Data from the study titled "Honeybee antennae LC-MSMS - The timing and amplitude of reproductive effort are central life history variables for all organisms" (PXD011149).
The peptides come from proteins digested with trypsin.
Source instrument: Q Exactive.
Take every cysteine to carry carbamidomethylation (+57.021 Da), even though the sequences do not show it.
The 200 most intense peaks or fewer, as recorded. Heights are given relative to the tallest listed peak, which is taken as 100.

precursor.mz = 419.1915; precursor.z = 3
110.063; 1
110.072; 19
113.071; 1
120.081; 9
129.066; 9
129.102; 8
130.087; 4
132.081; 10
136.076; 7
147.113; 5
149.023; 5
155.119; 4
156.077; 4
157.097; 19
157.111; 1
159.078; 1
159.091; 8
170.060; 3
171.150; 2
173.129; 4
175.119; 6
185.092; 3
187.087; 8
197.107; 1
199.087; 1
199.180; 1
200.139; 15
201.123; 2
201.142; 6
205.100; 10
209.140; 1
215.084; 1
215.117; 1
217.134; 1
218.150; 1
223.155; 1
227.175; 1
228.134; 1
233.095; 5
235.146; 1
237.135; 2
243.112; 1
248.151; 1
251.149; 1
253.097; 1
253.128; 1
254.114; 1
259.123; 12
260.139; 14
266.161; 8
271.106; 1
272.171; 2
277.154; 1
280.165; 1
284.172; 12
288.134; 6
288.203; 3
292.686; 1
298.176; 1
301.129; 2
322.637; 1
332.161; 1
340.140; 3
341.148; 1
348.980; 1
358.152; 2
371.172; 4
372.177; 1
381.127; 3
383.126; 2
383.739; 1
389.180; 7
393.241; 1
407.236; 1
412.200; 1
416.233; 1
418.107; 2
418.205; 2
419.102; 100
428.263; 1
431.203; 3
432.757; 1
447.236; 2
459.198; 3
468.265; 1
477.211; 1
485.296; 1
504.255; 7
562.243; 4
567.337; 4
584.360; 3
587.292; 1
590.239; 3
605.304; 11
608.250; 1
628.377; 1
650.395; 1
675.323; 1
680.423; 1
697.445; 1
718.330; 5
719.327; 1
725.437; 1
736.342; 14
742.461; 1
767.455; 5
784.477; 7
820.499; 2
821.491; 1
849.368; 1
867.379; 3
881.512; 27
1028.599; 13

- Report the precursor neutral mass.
  The neutral mass is 1254.553 Da, from (m/z − 1.00728) × 3.

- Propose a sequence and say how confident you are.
  TWTMMTGYHK (very high)

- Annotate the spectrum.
  immonium H	110.072
y1-H2O	129.102
y1-NH3	130.087
immonium Y	136.076
y1	147.113
immonium W	159.091
a2	260.139
y2-H2O	266.161
y2	284.172
b2	288.134
internal GYH	358.152
b3-H2O	371.172
b3-H2O iso1	372.177
b3	389.180
y3	447.236
internal TGYH	459.198
y4	504.255
y5-H2O	587.292
y5	605.304
y6-H2O	718.330
y6	736.342
y7-H2O	849.368
y7	867.379

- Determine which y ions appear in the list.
  y1, y2, y3, y4, y5, y6 and y7.